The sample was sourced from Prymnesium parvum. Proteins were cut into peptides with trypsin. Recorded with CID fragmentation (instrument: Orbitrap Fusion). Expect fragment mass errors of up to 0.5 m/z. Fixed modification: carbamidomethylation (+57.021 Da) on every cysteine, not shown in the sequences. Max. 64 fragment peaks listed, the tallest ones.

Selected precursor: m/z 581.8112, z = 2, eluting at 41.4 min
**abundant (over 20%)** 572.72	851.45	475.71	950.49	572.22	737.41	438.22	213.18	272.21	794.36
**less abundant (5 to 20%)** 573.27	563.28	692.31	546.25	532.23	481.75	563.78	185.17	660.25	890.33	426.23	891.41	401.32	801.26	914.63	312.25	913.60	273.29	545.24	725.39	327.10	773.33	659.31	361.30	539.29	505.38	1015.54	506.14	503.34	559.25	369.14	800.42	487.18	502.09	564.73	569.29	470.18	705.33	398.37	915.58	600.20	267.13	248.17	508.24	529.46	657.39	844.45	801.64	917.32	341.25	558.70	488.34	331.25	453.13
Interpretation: VLVGGPTTPQGH
Est. probability: 0.99
Alternative assignments: nothing close
Chemical formula: C51H83N15O16 | Calculated mass: 1161.6142 Da | Precursor error: -5.5 ppm | Share of listed intensity explained: 53% | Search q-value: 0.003 | Species: Prymnesium parvum
Fragment assignments:
185.17: a2+
213.18: b2+ or y2+
312.25: b3+
369.14: b4+ or y7++
398.37: a5+
426.23: b5+ or y9++
438.22: y4+
475.71: y10++
505.38: b6-H2O+
532.23: y11++
539.29: y5+
572.72: p-H2O++
725.39: b8+
737.41: y7+
794.36: y8+
851.45: y9+
950.49: y10+